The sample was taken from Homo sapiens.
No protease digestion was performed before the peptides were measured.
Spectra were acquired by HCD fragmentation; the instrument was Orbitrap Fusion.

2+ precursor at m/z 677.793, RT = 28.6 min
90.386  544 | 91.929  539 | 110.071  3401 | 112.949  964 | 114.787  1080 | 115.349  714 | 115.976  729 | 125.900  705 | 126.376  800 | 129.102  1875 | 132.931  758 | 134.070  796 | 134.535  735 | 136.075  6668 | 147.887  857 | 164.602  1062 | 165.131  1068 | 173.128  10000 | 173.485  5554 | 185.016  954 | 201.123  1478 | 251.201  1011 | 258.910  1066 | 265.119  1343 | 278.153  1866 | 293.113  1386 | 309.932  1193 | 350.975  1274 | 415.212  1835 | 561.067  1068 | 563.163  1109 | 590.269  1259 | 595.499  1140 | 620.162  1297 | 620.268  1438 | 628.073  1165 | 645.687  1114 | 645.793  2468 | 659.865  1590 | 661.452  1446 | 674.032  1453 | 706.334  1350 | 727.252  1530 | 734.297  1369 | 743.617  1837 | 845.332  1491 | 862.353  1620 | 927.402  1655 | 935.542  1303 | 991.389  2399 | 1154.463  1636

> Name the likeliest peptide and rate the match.
#1 SLYEQM(ox)GDHKM [near certain, 99%]

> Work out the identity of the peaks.
y2+ 278.153, y3+ 415.212, y6+ 734.297, y7+ 862.353, y8+ 991.389, y9+ 1154.463, b2+ 201.123, y7-NH3+ 845.332, y8-CH4SO+ 927.402, a2+ 173.128, p-CH4SO++ 645.793, imm(H) 110.071, imm(Y) 136.075

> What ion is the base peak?
m/z 173.128 is a2+: the first 2 residues (SL), charge 1+, minus CO.

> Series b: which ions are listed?
b2.